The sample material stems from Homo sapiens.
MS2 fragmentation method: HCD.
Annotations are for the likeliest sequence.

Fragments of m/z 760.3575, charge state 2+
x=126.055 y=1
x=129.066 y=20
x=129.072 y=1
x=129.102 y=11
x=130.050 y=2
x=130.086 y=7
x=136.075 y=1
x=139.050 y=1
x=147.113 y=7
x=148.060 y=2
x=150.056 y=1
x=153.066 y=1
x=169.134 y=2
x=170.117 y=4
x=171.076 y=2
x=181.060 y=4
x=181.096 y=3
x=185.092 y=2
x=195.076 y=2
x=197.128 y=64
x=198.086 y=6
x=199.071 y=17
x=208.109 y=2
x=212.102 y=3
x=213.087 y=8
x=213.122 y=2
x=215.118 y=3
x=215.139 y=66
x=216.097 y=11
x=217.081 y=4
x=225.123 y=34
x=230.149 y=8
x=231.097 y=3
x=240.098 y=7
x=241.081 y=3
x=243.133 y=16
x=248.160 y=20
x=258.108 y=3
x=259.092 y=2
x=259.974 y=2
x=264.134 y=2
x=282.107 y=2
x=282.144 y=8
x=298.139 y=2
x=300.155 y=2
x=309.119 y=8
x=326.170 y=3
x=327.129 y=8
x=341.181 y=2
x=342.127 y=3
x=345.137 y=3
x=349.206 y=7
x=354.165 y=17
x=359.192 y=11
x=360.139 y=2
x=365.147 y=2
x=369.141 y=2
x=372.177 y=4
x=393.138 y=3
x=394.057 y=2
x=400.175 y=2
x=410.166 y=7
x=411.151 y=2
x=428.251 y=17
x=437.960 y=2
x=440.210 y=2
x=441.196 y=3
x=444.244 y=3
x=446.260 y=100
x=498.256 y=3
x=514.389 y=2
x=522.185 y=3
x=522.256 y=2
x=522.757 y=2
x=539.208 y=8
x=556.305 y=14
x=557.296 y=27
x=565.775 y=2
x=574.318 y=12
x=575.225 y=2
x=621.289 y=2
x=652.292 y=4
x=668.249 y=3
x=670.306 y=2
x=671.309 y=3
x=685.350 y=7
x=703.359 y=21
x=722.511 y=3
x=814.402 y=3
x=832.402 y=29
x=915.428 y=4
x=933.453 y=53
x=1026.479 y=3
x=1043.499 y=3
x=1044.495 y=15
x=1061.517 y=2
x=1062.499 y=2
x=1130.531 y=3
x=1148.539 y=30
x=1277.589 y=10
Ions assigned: 147.113 -> y1+ +K | 248.160 -> y2+ +T | 349.206 -> y3+ +T | 446.260 -> y4+ +P | 574.318 -> y5+ +Q | 703.359 -> y6+ +E | 832.402 -> y7+ +E | 933.453 -> y8+ +T | 1061.517 -> y9+ +Q | 1148.539 -> y10+ +S | 1277.589 -> y11+ +E | 243.133 -> b2+ +EI | 372.177 -> b3+ +E | 129.102 -> y1-H2O+ | 130.086 -> y1-NH3+ | 230.149 -> y2-H2O+ | 428.251 -> y4-H2O+ | 556.305 -> y5-H2O+ | 557.296 -> y5-NH3+ | 685.350 -> y6-H2O+ | 1043.499 -> y9-H2O+ | 522.256 -> y9-H2O++ | 1130.531 -> y10-H2O+ | 225.123 -> b2-H2O+ | 354.165 -> b3-H2O+ | 441.196 -> b4-H2O+ | 670.306 -> b6-H2O+ | 215.139 -> a2+ | 198.086 -> internal SQ-H2O | 199.071 -> internal ES-H2O | 213.087 -> internal TE-H2O | 216.097 -> internal SQ | 217.081 -> internal ES | 231.097 -> internal TE | 240.098 -> internal EQ-H2O | 241.081 -> internal EE-H2O | 258.108 -> internal EQ | 259.092 -> internal EE | 282.144 -> internal PTT-H2O | 300.155 -> internal PTT | 327.129 -> internal ESQ-H2O | 342.127 -> internal TEE-H2O | 345.137 -> internal ESQ | 360.139 -> internal TEE | 522.757 -> y9-H2O++ isotope
Suggested sequence: EIESQTEEQPTTK
Confidence in the match: 0.99
PTMs: none
Elemental formula: C62H102N16O28
Monoisotopic mass: 1518.7049 Da
Precursor mass error: -3.0 ppm
Backbone bonds with an ion: 11 of 12
Precursor neutral mass: 1518.700 Da
Residues the ladder does not order: E1-I2